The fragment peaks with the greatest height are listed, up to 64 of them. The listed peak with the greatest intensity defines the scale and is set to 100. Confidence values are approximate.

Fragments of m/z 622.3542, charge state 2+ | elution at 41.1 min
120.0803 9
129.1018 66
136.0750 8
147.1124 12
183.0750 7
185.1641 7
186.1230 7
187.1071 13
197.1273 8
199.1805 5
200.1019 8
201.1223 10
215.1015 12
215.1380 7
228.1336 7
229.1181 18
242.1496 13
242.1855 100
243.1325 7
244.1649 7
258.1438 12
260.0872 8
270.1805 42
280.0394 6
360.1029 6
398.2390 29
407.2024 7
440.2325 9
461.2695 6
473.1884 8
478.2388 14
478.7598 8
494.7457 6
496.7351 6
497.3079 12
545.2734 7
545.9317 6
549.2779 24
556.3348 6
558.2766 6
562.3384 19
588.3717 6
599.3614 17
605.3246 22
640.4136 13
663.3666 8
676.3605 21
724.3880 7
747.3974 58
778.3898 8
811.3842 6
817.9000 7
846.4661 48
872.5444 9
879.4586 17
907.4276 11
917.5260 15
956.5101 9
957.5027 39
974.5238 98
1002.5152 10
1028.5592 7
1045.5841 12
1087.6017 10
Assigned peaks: 147.1124 -> y1 +K, 461.2695 -> y4 +SNL, 605.3246 -> y6 +GS, 676.3605 -> y7 +A, 747.3974 -> y8 +A, 846.4661 -> y9 +V, 974.5238 -> y10 +Q, 1087.6017 -> y11 +I, 270.1805 -> b2 +[Carbamidomethyl]-VI, 398.2390 -> b3 +Q, 497.3079 -> b4 +V, 956.5101 -> y10-18, 957.5027 -> y10-17, 478.7598 -> y10-18^2, 129.1018 -> a1, 242.1855 -> a2, 200.1019 -> AAG internal, 228.1336 -> QV internal, 242.1496 -> IQ internal
Sequences that fit:
1. [Carbamidomethyl]-VIQVAAGSSNLK (75%)

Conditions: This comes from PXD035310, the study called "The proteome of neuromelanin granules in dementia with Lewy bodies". The sample under study is from Homo sapiens. Proteolytic enzyme: trypsin. The fragmentation method was HCD, and the measurements were made on Orbitrap Fusion Lumos.